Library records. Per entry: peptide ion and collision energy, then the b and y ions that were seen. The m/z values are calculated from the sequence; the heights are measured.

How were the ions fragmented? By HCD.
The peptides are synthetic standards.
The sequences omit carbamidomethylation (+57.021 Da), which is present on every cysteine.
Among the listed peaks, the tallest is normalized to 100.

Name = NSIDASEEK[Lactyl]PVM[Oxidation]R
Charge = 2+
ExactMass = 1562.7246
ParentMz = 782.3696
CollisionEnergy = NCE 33
# ProductMz|Abundance|label
175.119|26|y1
202.082|61|b2
315.166|42|b3
322.154|9|y2
430.193|18|b4
518.276|100|y4
588.262|12|b6
717.305|32|b7
718.392|26|y5
847.434|50|y6
976.477|34|y7
1063.509|71|y8
1134.546|40|y9
1249.573|75|y10
1362.657|9|y11

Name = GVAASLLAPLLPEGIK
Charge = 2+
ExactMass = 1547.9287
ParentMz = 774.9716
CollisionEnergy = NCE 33
# ProductMz|Abundance|label
147.113|7|y1
157.097|16|b2
228.134|28|b3
260.197|4|y2
299.171|8|b4
317.218|10|y3
386.203|5|b5
433.771|2|y8²⁺
446.261|2|y4
499.287|6|b6
543.314|100|y5
612.372|4|b7
656.398|13|y6
683.409|2|b8
769.482|1|y7
866.535|89|y8
937.572|51|y9
1050.656|29|y10
1163.740|9|y11
1250.772|11|y12
1321.809|2|y13

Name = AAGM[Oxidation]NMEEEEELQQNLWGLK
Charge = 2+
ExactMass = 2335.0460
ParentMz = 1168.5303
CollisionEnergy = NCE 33
# ProductMz|Abundance|label
147.113|27|y1
200.103|43|b3
260.197|12|y2
317.218|80|y3
503.298|100|y4
616.382|41|y5
730.425|57|y6
858.483|36|y7
986.542|48|y8
1099.626|50|y9
1228.668|53|y10
1357.711|39|y11
1486.754|33|y12
1615.796|27|y13
1744.839|21|y14

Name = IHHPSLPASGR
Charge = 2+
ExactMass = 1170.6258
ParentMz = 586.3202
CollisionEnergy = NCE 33
# ProductMz|Abundance|label
175.119|5|y1
251.150|39|b2
388.209|30|b3
392.719|12|y8²⁺
461.249|15|y9²⁺
487.262|9|y5
784.431|100|y8
921.490|25|y9

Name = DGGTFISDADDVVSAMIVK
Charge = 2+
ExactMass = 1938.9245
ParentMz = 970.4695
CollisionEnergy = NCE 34
# ProductMz|Abundance|label
147.113|17|y1
173.056|12|b2
230.077|28|b3
246.181|23|y2
331.125|49|b4
359.265|17|y3
478.193|33|b5
490.306|29|y4
561.343|18|y5
591.277|7|b6
648.375|44|y6
747.443|25|y7
846.512|13|y8
961.539|12|y9
1076.566|19|y10
1147.603|26|y11
1262.630|21|y12
1349.662|100|y13
1462.746|28|y14
1609.814|8|y15

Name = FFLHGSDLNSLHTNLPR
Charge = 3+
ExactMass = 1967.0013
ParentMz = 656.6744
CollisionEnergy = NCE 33
# ProductMz|Abundance|label
175.119|52|y1
272.172|36|y2
295.144|53|b2
345.174|7|b6²⁺
369.206|35|y6²⁺
385.256|9|y3
499.299|35|y4
545.287|10|b4
559.767|8|b10²⁺
582.828|13|y10²⁺
600.346|80|y5
712.368|62|y13²⁺
737.405|100|y6
780.898|59|y14²⁺
804.367|7|b7
837.440|6|y15²⁺
848.926|7|b15²⁺
850.489|18|y7
917.452|10|b8
937.521|16|y8
1031.495|7|b9
1051.564|18|y9
1118.526|13|b10
1164.648|12|y10
1231.611|8|b11
1366.707|6|y12
1423.729|13|y13

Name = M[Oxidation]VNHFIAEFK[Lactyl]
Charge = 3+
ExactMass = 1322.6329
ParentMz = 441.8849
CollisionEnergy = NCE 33
# ProductMz|Abundance|label
110.071|43|y1²⁺
247.111|8|b2
361.154|34|b3
482.250|14|y7²⁺
495.245|21|y3
498.213|12|b4
539.272|4|y8²⁺
553.260|13|b9²⁺
566.282|100|y4
645.281|9|b5
679.366|44|y5
826.435|23|y6

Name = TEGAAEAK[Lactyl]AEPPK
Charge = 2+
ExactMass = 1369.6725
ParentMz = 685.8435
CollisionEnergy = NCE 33
# ProductMz|Abundance|label
147.113|100|y1
231.098|36|b2
244.166|71|y2
288.119|26|b3
341.218|31|y3
359.156|30|b4
470.261|33|y4
471.251|25|y8²⁺
564.264|21|b11²⁺
830.389|25|b8
1012.531|27|y9
1127.521|34|b11

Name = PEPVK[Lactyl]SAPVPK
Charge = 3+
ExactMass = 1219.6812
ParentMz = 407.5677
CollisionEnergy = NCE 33
# ProductMz|Abundance|label
147.113|21|y1
220.647|6|y4²⁺
227.103|32|b2
244.166|100|y2
256.166|1|y5²⁺
312.174|2|b5²⁺
324.155|8|b3
343.234|5|y3
423.224|9|b4
440.287|14|y4
511.324|1|y5
598.356|3|y6
623.340|2|b5
798.472|1|y7

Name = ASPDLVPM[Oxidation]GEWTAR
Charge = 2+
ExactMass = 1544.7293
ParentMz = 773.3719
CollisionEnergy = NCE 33
# ProductMz|Abundance|label
159.076|2|b2
175.119|10|y1
246.156|2|y2
256.129|1|b3
371.156|5|b4
482.221|15|y8²⁺
484.240|15|b5
531.755|1|y9²⁺
533.283|5|y4
583.309|5|b6
662.326|1|y5
694.337|1|y12²⁺
719.347|5|y6
866.383|3|y7
963.435|100|y8
1062.504|10|y9
1175.588|3|y10
1290.615|2|y11
1387.667|2|y12

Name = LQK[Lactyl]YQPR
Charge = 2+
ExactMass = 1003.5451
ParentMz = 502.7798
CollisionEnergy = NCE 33
# ProductMz|Abundance|label
175.119|11|y1
242.150|15|b2
272.172|30|y2
282.150|1|y4²⁺
367.198|1|b5²⁺
382.208|2|y5²⁺
400.230|13|y3
442.266|12|b3
446.238|3|y6²⁺
563.294|57|y4
605.329|1|b4
733.388|1|b5
763.410|100|y5
891.468|18|y6

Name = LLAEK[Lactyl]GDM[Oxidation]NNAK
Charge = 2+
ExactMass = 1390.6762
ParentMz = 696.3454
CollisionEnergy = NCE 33
# ProductMz|Abundance|label
147.113|18|y1
218.150|9|y2
227.175|89|b2
298.213|26|b3
332.193|8|y3
427.255|7|b4
446.236|18|y4
483.221|32|y8²⁺
547.743|4|y9²⁺
593.271|15|y5
708.298|12|y6
765.320|100|y7
965.436|47|y8
1094.478|35|y9
1165.515|64|y10
1278.599|4|y11

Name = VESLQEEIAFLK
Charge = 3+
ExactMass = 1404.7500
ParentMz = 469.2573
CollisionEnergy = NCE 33
# ProductMz|Abundance|label
147.113|39|y1
229.118|70|b2
260.197|47|y2
316.150|57|b3
407.265|38|y3
429.234|16|b4
478.302|100|y4
557.293|11|b5
591.386|56|y5
720.429|23|y6
849.472|16|y7